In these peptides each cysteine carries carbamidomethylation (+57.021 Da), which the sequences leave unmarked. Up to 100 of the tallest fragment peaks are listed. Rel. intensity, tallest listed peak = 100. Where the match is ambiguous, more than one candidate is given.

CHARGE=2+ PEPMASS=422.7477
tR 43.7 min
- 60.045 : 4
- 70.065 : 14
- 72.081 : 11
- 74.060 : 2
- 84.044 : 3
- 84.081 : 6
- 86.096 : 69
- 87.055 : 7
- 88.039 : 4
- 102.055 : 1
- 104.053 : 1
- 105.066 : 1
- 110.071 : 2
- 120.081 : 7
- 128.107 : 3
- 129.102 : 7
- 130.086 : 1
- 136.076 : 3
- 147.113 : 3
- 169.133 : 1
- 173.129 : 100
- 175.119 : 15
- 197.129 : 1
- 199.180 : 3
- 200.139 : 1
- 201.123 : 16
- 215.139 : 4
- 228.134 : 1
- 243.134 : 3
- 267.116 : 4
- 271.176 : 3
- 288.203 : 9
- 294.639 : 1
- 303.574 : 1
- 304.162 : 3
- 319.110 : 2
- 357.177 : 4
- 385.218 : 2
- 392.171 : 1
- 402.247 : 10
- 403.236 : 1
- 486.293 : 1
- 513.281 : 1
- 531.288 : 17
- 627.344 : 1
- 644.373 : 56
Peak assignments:
175.119  y1 +R
288.203  y2 +L
402.247  y3 +N
531.288  y4 +E
644.373  y5 +L
201.123  b2 +SI
271.176  y2-NH3
385.218  y3-NH3
513.281  y4-H2O
627.344  y5-NH3
60.045  a1
173.129  a2
200.139  internal-NL-CO
215.139  internal-LE-CO
228.134  internal-NL
243.134  internal-LE
357.177  internal-LEN
84.044  immonium E-H2O
86.096  immonium L/I
87.055  immonium N
102.055  immonium E
First choice: SILENLR
Estimated probability: 90%
Alternative assignments: TVLENLR 10%
The fragments do not clearly separate these candidates.
Molecular formula: C36H65N11O12; Theoretical neutral mass: 843.4814 Da; Share of listed intensity explained: 79%; Bond coverage: 5 of 6; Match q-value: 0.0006; Species: Homo sapiens

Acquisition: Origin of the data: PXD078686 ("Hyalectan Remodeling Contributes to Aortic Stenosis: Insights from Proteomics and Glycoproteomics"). Sampled organism(s): Homo sapiens. Human aortic valve leaflets from heart transplant donors (controls) and from patients with calcific aortic valve disease, the latter split into noncalcified and calcified regions, were profiled by extracellular matrix proteomics to study hyalectan remodelling. This dataset holds the guanidine hydrochloride (core matrisome) extracts. Sample details: material: aortic valve leaflet; extract: 4 M guanidine hydrochloride extract (core matrisome), deglycosylated. Proteins were digested with trypsin. Run on Q Exactive HF, fragmented with HCD.